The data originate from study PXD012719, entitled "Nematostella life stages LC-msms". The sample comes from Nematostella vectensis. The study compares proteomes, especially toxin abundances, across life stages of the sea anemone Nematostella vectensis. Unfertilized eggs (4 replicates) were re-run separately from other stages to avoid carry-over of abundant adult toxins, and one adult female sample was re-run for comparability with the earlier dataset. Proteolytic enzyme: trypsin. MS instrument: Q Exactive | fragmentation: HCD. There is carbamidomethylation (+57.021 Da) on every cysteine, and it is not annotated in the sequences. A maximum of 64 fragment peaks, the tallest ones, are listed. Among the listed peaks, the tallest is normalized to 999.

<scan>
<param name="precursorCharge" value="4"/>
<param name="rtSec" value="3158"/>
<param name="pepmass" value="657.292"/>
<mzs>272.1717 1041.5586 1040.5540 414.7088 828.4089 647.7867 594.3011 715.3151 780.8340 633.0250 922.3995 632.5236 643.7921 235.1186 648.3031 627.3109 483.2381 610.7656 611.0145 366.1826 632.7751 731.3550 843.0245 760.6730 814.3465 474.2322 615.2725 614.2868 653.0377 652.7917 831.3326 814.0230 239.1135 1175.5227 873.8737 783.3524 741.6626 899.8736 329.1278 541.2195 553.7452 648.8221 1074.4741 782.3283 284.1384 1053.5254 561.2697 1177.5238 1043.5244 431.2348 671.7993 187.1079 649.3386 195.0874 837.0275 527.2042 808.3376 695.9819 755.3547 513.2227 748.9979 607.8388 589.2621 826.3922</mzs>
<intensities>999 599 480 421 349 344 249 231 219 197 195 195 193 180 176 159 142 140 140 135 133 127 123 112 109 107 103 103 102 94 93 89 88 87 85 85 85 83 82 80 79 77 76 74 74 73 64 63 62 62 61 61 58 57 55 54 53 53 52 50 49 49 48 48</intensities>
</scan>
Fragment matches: 187.11 [b2] | 329.13 [b3-H2O] | 366.18 [y6^2] | 414.71 [y7^2] | 431.23 [y4] | 483.24 [y8^2] | 513.22 [a5] | 541.22 [b5] | 594.30 [y5] | 610.77 [y21^4] | 611.01 [y21^4 M+1] | 614.29 [y10^2] | 615.27 [y15^3] | 632.52 [y22^4] | 632.78 [y22^4 M+1] | 633.03 [y22^4 M+2] | 652.79 [prec-H2O^4] | 653.04 [prec-NH3^4] | 671.80 [y11^2] | 695.98 [y18^3] | 715.32 [y12^2] | 731.36 [y6] | 741.66 [y19^3] | 760.67 [y20^3] | 780.83 [y13^2] | 783.35 [b8] | 814.02 [y21^3] | 828.41 [y7] | 843.02 [y22^3] | 873.87 [y14^2] | 899.87 [b16^2] | 922.40 [y15^2]
Candidate: VSCGHGGKPWMSDFDHPHYQAGR [99%]
PTMs: only the fixed ones | Monoisotopic mass: 2625.1390 Da | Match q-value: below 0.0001 | Source protein: Peptidase M20 dimerisation domain-containing protein (NEMVEDRAFT_v1g183701, A7RZC0) | Taxon: Nematostella vectensis | Order not shown by the fragments: G6-K8, F14-D15, Q20-R23